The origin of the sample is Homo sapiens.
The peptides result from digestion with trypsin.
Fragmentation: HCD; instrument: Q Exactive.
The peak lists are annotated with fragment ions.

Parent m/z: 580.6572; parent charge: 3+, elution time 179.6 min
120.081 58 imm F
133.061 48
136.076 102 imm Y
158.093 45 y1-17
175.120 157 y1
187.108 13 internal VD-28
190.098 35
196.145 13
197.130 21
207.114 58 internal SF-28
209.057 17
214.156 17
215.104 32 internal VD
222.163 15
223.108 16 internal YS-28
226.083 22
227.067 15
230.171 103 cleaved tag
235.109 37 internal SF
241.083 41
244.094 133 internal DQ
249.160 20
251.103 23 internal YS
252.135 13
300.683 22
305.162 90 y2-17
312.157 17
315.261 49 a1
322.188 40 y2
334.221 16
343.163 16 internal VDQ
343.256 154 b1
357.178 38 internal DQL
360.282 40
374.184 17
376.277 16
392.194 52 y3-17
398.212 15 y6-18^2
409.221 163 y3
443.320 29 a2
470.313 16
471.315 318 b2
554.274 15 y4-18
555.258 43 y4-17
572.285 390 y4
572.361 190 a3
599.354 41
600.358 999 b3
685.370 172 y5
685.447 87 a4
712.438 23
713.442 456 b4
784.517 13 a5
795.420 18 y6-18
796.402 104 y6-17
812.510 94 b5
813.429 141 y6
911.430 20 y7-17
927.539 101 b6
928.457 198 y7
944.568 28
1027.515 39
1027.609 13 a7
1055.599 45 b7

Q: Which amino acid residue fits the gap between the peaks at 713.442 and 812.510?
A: The two peaks differ by 99.068; this matches valine (V), residue mass 99.068.

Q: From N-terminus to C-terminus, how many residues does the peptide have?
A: A total of 12 residues.

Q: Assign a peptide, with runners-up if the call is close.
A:
1) [+229.1629]-LQELVDQLYSFR [firm]

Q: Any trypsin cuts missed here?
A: No site was missed.